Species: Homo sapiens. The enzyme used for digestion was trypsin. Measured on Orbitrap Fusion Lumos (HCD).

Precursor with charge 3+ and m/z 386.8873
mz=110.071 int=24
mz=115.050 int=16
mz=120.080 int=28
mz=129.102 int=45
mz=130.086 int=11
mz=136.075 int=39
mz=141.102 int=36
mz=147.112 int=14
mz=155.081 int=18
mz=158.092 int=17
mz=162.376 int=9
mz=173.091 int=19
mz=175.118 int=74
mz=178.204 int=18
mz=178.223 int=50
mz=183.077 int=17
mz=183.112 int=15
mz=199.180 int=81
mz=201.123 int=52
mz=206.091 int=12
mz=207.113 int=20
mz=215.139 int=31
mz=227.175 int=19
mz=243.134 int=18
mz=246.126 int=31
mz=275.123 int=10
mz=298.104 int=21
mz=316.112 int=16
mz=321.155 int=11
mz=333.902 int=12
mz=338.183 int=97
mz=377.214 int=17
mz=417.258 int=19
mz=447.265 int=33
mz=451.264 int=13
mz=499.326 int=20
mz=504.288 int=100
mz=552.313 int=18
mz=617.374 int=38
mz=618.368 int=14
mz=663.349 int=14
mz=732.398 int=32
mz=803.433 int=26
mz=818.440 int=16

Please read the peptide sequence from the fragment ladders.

Neutral mass 1157.640 Da (precursor m/z 386.8873, 3+).

y series, read from the C-terminus, starting from water plus a proton (19.018):
y1 175.118: +156.100 = R
y ion 417.258: +242.140 = possibly E + L/I, or K + N
y ion 504.288: +87.030 = S
y ion 617.374: +113.086 = L/I
y ion 732.398: +115.024 = D
y ion 803.433: +71.035 = A
Subtracting the last y ion from MH+: 355.21 = residues not identified by this step

Combined: <gap 355.21>ADLS<gap 242.140>R. These steps give only the mass of each gap. Leu and Ile weigh the same, so both are written L.

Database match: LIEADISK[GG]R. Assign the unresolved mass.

Gap 355.21 -> LIE (355.211)
Gap 242.140 -> K[GG] (242.138)
Total: 1157.640 Da calculated, 1157.640 Da from the precursor.

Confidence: 99%
Peak assignments: y1 175.118, y2 417.258, y3 504.288, y4 617.374, y5 732.398, y6 803.433, b2 227.175, y1-NH3 158.092, a2 199.180, internal-EAD-H2O 298.104, internal-EAD 316.112